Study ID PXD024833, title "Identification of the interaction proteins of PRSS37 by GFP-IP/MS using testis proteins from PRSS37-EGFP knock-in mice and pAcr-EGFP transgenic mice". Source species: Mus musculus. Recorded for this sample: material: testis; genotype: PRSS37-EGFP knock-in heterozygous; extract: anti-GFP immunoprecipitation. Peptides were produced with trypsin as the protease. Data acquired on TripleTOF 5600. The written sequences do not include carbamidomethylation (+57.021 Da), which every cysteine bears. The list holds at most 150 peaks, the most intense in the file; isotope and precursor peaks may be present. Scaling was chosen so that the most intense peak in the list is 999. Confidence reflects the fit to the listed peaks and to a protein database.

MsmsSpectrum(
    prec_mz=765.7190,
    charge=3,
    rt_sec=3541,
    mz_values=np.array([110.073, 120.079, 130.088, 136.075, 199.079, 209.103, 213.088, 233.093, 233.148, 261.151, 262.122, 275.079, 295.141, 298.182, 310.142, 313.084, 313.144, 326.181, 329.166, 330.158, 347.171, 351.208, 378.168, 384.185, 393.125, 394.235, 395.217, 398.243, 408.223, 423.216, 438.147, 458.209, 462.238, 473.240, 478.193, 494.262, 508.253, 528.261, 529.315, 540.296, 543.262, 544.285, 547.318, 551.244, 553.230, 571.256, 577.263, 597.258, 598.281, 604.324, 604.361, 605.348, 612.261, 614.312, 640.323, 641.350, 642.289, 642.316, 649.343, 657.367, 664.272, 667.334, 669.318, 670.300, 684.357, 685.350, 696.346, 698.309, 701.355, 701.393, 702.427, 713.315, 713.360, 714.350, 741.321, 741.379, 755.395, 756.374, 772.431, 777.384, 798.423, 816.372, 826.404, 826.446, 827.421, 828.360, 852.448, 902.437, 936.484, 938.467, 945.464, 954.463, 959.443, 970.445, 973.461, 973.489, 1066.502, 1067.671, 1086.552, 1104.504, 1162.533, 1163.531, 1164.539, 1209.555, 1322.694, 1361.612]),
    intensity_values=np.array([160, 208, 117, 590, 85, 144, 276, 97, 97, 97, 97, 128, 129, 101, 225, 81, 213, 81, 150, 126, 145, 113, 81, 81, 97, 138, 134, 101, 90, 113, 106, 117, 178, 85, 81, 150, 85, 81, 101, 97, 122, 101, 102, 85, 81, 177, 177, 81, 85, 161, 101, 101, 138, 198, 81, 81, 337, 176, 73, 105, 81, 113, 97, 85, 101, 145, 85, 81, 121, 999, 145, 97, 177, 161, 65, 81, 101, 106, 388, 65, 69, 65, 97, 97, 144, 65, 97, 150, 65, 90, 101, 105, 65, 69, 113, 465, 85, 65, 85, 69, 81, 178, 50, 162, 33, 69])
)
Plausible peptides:
* AGGFTHAALFICNYAPGGTLTR 0.90
Elemental formula: C103H155N29O29S
Theoretical neutral mass: 2294.1266 Da
Precursor error: +3.7 ppm
Share of listed intensity explained: 32%
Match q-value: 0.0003
Taxon: Mus musculus
Precursor neutral mass: 2294.135 Da
Marked peaks: H immonium 110.073; F immonium 120.079; Y immonium 136.075; y5-H2O 529.315; a6 543.262; y5 547.318; b6 571.256; b7 642.289; y7-NH3 684.357; y7 701.393; y8-NH3 755.395; y8 772.431; a9 798.423; b9 826.404; y15 2+ 827.421; b10 973.489; b11 1086.552; y11 1209.555